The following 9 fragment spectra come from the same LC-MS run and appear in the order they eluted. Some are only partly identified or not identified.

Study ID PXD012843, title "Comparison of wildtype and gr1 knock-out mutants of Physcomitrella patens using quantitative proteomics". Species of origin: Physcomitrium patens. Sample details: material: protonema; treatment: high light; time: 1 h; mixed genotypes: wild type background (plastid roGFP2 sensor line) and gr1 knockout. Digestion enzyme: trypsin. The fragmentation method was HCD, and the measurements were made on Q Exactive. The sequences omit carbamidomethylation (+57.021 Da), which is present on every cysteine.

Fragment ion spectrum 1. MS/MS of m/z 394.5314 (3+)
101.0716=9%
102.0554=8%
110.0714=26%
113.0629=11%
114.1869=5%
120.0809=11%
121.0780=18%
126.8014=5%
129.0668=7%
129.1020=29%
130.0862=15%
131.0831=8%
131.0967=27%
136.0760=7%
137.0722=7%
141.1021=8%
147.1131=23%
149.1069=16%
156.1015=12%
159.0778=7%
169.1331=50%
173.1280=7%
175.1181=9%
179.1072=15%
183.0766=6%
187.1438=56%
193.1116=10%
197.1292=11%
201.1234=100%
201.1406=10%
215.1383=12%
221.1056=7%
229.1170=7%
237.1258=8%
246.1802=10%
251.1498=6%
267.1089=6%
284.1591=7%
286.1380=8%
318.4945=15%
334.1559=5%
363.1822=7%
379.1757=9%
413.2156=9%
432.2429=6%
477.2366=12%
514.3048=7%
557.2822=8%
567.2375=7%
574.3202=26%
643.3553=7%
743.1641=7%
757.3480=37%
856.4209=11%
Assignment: DIPVSQEHEK
ID confidence: 85%
Modifications: none | Taxon: Physcomitrium patens
Annotated peaks:
* 201.1234 = a2
* 757.3480 = y6
* 129.1020 = y1-H2O
* 110.0714 = immonium H
* 147.1131 = y1
* 318.4945 = y8³⁺
* 130.0862 = y1-NH3
* 477.2366 = y8²⁺
* 856.4209 = y7
* 379.1757 = y6²⁺
* 413.2156 = y3
* 101.0716 = immonium Q
* 102.0554 = immonium E
* 284.1591 = int. PVS
* 229.1170 = b2

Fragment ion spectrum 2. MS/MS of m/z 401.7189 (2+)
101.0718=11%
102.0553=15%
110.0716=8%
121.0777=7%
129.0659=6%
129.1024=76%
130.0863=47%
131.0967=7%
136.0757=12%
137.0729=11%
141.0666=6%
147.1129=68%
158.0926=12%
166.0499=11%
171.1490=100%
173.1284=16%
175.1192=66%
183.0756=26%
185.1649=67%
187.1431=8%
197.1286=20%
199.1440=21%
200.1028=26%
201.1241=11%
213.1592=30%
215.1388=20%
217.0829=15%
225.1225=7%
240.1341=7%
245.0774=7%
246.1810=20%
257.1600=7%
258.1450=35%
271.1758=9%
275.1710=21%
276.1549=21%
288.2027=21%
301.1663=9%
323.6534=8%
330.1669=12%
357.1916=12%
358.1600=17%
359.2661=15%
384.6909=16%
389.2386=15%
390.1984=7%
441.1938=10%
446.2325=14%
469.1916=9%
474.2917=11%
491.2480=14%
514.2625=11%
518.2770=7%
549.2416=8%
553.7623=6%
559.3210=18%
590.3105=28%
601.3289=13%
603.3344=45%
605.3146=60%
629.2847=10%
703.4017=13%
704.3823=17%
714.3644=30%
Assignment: AQEDLVK
ID confidence: 90%
Modifications: none
Annotated peaks:
* 129.1024 = y1-H2O
* 147.1129 = y1
* 130.0863 = y1-NH3
* 603.3344 = y5
* 714.3644 = y6-NH3
* 183.0756 = b2-NH3
* 200.1028 = b2
* 246.1810 = y2
* 358.1600 = int. EDL
* 102.0553 = immonium E
* 359.2661 = y3
* 357.1916 = y6-H2O²⁺
* 101.0718 = immonium Q
* 474.2917 = y4

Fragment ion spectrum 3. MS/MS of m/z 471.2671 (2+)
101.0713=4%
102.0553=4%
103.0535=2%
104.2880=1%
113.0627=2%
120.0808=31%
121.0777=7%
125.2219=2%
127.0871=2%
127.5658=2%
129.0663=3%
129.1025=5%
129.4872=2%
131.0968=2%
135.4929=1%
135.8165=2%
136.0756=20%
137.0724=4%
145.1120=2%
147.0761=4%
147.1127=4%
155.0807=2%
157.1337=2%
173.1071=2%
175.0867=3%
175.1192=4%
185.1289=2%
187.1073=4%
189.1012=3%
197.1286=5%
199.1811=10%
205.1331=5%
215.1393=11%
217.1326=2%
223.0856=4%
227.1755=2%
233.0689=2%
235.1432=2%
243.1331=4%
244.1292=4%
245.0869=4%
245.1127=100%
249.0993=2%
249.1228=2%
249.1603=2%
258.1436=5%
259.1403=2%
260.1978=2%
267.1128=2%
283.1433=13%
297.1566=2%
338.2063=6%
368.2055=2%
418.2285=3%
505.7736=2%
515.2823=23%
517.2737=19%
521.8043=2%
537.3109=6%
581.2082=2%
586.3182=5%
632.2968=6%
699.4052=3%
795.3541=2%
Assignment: EILAPPSSK
ID confidence: 80%
Annotated peaks:
* 515.2823 = y5
* 215.1393 = a2
* 338.2063 = b3-H2O
* 258.1436 = y5²⁺
* 129.1025 = y1-H2O
* 586.3182 = y6
* 102.0553 = a1
* 243.1331 = b2
* 147.1127 = y1
* 418.2285 = y4
* 699.4052 = y7

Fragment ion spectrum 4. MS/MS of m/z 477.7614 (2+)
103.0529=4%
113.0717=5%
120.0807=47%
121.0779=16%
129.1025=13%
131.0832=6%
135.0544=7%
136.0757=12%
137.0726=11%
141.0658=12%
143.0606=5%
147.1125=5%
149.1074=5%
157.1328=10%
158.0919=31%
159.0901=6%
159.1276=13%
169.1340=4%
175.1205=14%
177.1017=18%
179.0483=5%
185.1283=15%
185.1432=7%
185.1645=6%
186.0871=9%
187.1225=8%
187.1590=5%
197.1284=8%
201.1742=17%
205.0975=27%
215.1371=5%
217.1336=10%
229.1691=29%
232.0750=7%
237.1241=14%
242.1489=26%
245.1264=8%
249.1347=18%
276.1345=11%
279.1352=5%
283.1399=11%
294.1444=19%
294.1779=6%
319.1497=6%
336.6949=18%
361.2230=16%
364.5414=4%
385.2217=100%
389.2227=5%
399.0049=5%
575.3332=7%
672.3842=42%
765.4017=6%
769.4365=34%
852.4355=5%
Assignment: NAPPVPGFR
ID confidence: 60%
Annotated peaks:
* 385.2217 = y7²⁺
* 120.0807 = immonium F
* 672.3842 = y6
* 769.4365 = y7
* 158.0919 = a2
* 205.0975 = int. GF
* 336.6949 = y6²⁺
* 177.1017 = int. GF-CO
* 175.1205 = y1
* 283.1399 = b3
* 186.0871 = b2
* 197.1284 = int. PV
* 575.3332 = y5
* 169.1340 = int. PV-CO

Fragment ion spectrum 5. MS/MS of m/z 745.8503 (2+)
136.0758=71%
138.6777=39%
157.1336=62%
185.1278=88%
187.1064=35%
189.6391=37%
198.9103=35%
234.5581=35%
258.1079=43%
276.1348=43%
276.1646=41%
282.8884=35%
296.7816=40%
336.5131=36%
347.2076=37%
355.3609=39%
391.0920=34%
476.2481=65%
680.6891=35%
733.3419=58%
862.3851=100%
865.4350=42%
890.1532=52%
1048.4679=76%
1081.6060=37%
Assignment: unidentified

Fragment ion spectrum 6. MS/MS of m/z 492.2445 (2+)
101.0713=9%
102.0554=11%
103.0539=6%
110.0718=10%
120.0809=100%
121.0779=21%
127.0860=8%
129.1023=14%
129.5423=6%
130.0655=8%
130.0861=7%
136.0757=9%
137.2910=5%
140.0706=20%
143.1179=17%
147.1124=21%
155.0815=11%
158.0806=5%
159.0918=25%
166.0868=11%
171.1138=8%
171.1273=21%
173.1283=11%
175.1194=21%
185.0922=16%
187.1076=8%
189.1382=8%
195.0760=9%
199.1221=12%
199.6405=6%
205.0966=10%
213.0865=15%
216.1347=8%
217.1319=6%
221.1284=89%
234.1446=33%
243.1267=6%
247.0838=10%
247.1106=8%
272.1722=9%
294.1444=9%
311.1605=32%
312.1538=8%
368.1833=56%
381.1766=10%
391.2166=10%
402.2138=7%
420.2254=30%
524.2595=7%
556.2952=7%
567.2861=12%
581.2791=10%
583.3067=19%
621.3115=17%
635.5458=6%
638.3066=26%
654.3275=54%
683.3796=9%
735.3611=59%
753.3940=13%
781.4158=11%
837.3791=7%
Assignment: ETVSFWSK
ID confidence: 98%
Modifications: none
Annotated peaks:
* 120.0809 = immonium F
* 654.3275 = y5
* 234.1446 = y2
* 420.2254 = y3
* 159.0918 = immonium W
* 147.1124 = y1
* 213.0865 = b2-H2O
* 129.1023 = y1-H2O
* 753.3940 = y6
* 567.2861 = y4
* 102.0554 = a1
* 216.1347 = y2-H2O
* 312.1538 = b3-H2O
* 837.3791 = b7
* 402.2138 = y3-H2O
* 130.0861 = y1-NH3

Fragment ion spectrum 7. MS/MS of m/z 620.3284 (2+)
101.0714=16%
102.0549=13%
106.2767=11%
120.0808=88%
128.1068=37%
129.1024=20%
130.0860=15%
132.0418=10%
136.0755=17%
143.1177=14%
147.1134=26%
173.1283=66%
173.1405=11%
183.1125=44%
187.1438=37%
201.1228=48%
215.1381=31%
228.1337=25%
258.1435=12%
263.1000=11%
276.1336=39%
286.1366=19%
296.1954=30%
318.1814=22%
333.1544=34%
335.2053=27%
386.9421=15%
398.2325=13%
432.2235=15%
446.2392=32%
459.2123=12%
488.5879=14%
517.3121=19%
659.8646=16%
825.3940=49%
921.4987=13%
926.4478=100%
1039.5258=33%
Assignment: VTLTSDSFLEK
ID confidence: 90%
Modifications: none | Taxon: Physcomitrium patens
Annotated peaks:
* 926.4478 = y8
* 120.0808 = immonium F
* 173.1283 = a2
* 825.3940 = y7
* 201.1228 = b2
* 183.1125 = b2-H2O
* 187.1438 = int. TL-CO
* 1039.5258 = y9
* 215.1381 = int. TL
* 296.1954 = b3-H2O
* 147.1134 = y1
* 129.1024 = y1-H2O
* 130.0860 = y1-NH3
* 102.0549 = immonium E
* 258.1435 = y2-H2O

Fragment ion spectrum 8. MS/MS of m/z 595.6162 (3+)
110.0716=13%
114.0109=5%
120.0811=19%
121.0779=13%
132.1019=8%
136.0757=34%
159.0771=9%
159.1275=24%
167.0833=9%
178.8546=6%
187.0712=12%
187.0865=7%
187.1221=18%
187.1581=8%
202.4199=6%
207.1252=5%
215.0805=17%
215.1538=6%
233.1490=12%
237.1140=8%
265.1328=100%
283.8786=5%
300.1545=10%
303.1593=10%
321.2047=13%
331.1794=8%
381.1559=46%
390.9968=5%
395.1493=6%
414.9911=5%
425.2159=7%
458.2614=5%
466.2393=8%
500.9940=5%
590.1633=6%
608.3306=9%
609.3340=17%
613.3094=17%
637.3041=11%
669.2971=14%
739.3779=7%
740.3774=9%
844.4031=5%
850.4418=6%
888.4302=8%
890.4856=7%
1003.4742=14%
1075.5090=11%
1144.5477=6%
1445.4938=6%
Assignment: unidentified

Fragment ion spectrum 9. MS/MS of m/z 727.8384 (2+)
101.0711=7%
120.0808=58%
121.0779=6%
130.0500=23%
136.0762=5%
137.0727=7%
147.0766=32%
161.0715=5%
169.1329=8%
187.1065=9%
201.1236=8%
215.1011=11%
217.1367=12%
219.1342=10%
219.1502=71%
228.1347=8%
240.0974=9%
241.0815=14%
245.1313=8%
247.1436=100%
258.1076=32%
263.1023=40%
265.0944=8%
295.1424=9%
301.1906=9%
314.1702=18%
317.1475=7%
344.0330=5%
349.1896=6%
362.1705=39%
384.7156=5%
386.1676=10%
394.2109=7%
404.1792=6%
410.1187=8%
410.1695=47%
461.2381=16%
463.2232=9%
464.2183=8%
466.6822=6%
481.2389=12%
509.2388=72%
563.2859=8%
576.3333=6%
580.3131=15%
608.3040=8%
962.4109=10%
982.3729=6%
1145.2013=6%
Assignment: none found